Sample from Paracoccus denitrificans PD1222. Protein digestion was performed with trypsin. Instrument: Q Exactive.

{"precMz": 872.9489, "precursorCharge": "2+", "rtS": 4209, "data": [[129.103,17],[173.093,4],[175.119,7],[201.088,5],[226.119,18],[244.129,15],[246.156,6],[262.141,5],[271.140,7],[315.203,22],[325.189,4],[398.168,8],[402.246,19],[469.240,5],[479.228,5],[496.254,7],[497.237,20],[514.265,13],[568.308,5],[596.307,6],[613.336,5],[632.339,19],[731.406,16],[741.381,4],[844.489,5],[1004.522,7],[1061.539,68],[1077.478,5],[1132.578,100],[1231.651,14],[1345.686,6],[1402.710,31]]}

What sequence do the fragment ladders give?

Precursor: m/z 872.9489; charge: 2+; neutral mass: 1743.883 Da.

y ions: C-terminus first, starting mass water plus a proton (19.018):
y1 175.119: +156.101 = R
y2 246.156: +71.037 = A
y? 402.246: +156.090 = tentatively R, or G + V, order unknown
y? 632.339: +230.093 = tentatively E + T, or M + V, order unknown
y? 731.406: +99.067 = V
y? 844.489: +113.083 = L/I
y? 1004.522: +160.033 = C(+57.02)
y? 1061.539: +57.017 = G
y? 1132.578: +71.039 = A
y? 1231.651: +99.073 = V
y? 1345.686: +114.035 = N
y? 1402.710: +57.024 = G
Subtract the last y ion from the whole peptide (MH+): 342.18 = tentatively R + W, order unknown

In the b series, reading runs from the N-terminus and begins at a proton (1.007):
b? 244.129: +243.122 = tentatively D + K, or R + S, order unknown
b? 514.265: +270.136 = tentatively N + R, order unknown
b? 613.336: +99.071 = V
b? 741.381: +128.045 = tentatively Q, or A + G, order unknown

The complement of y 1402.710 lies 99.06 from b 244.129: V

From these steps alone: [243.122]VGNVAGC(+57.02)LV[230.093][156.090]AR. Leu and Ile weigh the same, so both are written L.

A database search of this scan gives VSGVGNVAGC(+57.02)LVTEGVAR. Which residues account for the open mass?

Gap 243.122 -> VSG (243.122)
Gap 230.093 -> TE (230.090)
Gap 156.090 -> GV (156.090)
The whole peptide comes to 1743.894 Da, against 1743.883 measured.

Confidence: strong, 90%
Explained peaks: 175.12: y1+, 226.12: b3-H2O+, 244.13: b3+, 246.16: y2+, 271.14: VGN internal, 325.19: b4-H2O+, 402.25: y4+, 496.25: b6-H2O+, 497.24: b6-NH3+, 514.27: b6+, 596.31: b7-NH3+, 613.34: b7+, 632.34: y6+, 731.41: y7+, 741.38: b9+, 844.49: y8+, 1004.52: y9+, 1061.54: y10+, 1132.58: y11+, 1231.65: y12+, 1345.69: y13+, 1402.71: y14+